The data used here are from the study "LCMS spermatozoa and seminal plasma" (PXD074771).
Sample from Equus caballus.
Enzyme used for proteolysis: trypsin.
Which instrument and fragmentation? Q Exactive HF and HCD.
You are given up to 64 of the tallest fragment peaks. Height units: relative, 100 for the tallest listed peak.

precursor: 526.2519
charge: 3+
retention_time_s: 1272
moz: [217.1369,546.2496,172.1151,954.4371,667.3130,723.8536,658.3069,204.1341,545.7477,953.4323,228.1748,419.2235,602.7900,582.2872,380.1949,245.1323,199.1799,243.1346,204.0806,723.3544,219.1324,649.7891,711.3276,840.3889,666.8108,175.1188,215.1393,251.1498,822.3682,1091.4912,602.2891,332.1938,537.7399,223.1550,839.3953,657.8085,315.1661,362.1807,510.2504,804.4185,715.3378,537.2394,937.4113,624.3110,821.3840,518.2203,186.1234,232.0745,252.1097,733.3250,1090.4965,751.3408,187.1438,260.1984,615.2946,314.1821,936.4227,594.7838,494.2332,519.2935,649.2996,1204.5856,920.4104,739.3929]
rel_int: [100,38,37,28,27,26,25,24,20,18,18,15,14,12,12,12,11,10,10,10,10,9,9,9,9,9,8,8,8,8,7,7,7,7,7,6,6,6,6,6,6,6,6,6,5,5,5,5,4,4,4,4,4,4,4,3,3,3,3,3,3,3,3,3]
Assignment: MIELHNQEYSQGK
ID confidence: almost certain
Elemental formula: C67H105N19O23S
Bonds covered: 11 of 12
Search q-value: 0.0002
Precursor neutral mass: 1575.734 Da
Assignments: 186.12 is y2-H2O | 204.13 is y2 | 215.14 is int(IE-CO) | 217.14 is a2 | 223.16 is int(LH-CO) | 243.13 is int(IE) | 245.13 is b2 | 251.15 is int(LH) | 252.11 is int(HN) | 314.18 is y3-H2O | 315.17 is y3-NH3 | 332.19 is y3 | 362.18 is int(ELH-H2O) | 380.19 is int(ELH) | 419.22 is y4 | 494.23 is int(ELHN) | 537.24 is y9-NH3++ | 537.74 is y9-NH3++ isotope | 545.75 is y9++ | 582.29 is y5 | 602.29 is y10++ | 624.31 is b5 | 657.81 is y11-H2O++ | 658.31 is y11-NH3++ | 666.81 is y11++ | 711.33 is y6 | 723.35 is y12++ | 821.38 is y7-H2O | 822.37 is y7-NH3 | 839.40 is y7 | 953.43 is y8 | 1090.50 is y9